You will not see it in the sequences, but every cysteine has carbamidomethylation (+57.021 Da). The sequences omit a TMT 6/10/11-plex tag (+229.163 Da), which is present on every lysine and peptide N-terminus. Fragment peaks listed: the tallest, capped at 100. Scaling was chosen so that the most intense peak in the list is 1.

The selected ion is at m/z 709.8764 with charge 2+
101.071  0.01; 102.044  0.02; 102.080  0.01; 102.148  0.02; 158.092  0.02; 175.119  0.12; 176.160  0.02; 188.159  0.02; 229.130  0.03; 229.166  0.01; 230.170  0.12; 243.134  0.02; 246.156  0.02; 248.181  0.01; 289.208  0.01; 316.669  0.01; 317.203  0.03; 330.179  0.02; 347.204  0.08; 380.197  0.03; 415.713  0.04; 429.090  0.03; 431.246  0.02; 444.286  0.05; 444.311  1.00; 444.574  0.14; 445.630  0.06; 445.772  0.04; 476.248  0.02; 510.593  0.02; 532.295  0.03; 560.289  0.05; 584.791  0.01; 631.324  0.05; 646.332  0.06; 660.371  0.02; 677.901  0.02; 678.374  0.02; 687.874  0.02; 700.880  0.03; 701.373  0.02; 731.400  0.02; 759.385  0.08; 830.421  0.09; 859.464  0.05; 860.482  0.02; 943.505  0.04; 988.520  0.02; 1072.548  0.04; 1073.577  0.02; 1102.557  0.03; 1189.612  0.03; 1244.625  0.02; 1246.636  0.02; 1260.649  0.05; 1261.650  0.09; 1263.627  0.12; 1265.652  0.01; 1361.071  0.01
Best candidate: SNEAQAIETAR [almost certain, 99%]
Mods: only the fixed ones; Formula: C55[13C]4H100N17[15N]O22; Explained intensity: 32%; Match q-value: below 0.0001; Observed mass: 1417.738 Da; Order not shown by the fragments: none
Ions assigned:
  101.07 Imm-Q
  158.09 y1-NH3
  175.12 y1
  229.13 y2-NH3
  230.17 cleaved tag
  246.16 y2
  289.21 a1
  317.20 b1
  330.18 y3-NH3
  347.20 y3
  431.25 b2
  476.25 y4
  532.30 a3
  560.29 b3
  631.32 b4
  660.37 y6
  759.39 b5
  830.42 b6
  859.46 y8
  943.51 b7
  1072.55 b8
  1102.56 y10
  1244.63 b10

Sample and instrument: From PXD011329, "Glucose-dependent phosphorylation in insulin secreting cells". The sample was taken from Rattus norvegicus. Conditions of this sample: strain: INS-1E; material: cell lysate; medium: Krebs-Ringer bicarbonate HEPES buffer; multiplexed conditions: high glucose 16.7 mM and low glucose 2.5 mM at 5, 30 and 60 min. The proteins underwent trypsin digestion. These spectra were measured on LTQ Orbitrap Elite.